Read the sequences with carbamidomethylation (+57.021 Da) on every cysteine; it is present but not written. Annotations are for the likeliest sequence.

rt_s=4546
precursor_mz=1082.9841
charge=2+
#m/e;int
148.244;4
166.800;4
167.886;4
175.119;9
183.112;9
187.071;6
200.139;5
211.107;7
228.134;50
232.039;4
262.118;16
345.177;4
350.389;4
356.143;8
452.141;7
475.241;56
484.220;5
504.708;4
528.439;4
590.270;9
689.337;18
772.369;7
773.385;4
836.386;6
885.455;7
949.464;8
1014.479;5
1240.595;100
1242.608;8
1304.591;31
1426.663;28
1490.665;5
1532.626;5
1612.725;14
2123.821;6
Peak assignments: y1 (175.119); y3 (475.241); y4 (590.270); y5 (689.337); y6 (836.386); y7 (949.464); y10 (1304.591); y12 (1490.665); b2 (228.134); y6-CH4SO (772.369); y7-CH4SO (885.455); y10-CH4SO (1240.595); y12-CH4SO (1426.663); y14-CH4SO (1612.725); b2-NH3 (211.107); a2 (200.139); internal GE (187.071); internal NF (262.118); internal EPE (356.143)
Peptide matches:
1. LNFNGEGEPEELM[Oxidation]VDNWR 99%
Mods: oxidation on M13
Formula: C93H137N25O33S
Monoisotopic mass: 2163.9531 Da
Mass error: +0.2 ppm
Explained intensity: 83%
Cleavages seen: 9 of 17
Protein match: Carbonic anhydrase 2 (CA2, P00918)
Neutral mass: 2163.954 Da

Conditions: The sample was taken from Homo sapiens. Enzyme used for proteolysis: trypsin. Spectra from Q Exactive, fragmentation method HCD.